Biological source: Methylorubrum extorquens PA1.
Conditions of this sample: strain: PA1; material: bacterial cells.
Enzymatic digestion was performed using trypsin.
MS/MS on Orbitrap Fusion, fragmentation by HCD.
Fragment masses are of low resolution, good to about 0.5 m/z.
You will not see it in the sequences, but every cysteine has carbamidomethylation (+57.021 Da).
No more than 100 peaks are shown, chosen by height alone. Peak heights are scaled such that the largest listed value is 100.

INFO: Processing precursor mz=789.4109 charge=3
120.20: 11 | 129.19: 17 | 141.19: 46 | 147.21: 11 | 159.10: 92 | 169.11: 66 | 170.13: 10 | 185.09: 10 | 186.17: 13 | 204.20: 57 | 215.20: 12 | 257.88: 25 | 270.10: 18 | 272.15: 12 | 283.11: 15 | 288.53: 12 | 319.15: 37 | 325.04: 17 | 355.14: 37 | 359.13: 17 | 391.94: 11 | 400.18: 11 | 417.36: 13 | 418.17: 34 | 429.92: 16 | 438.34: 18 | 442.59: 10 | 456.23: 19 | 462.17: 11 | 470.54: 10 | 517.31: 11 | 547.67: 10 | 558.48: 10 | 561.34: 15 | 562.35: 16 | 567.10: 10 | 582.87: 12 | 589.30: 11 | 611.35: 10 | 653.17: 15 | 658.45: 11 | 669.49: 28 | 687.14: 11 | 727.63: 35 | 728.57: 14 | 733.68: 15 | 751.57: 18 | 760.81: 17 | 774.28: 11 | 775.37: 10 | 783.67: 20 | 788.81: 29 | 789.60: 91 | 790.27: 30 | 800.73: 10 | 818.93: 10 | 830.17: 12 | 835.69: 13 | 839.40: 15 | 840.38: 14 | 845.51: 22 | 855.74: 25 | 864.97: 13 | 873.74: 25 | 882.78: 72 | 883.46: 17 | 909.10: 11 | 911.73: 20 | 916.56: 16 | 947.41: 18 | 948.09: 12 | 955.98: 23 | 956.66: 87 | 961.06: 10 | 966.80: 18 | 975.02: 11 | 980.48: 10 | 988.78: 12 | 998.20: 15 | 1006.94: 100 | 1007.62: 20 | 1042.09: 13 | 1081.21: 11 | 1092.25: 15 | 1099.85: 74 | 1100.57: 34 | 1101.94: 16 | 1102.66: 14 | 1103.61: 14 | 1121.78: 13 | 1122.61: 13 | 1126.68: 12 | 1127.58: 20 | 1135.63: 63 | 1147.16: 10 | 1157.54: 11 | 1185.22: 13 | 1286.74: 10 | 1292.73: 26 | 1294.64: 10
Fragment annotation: 147.21 [y1]; 204.20 [y2]; 319.15 [y3]; 418.17 [y4]; 517.31 [y5]; 727.63 [y7]; 1121.78 [y11]; 561.34 [y11++]; 1292.73 [y13]; 882.78 [y18++]; 955.98 [y19++]; 1006.94 [y20++]; 1099.85 [y21++]; 169.11 [b2]; 355.14 [b3]; 456.23 [b4]; 975.02 [b19++]; 186.17 [y2-H2O]; 438.34 [b4-H2O]; 141.19 [a2]; 783.67 [precursor-H2O+++]; 120.20 [Imm-F]; 159.10 [Imm-W]; 728.57 [y7 M+1]
Assignment: PAWTFSTGLLNGHEGAPLVVDGK
How sure: almost certain
Formula: C108H164N28O32
Mass error: +1.8 ppm
Explained intensity: 39%
Measured neutral mass: 2365.211 Da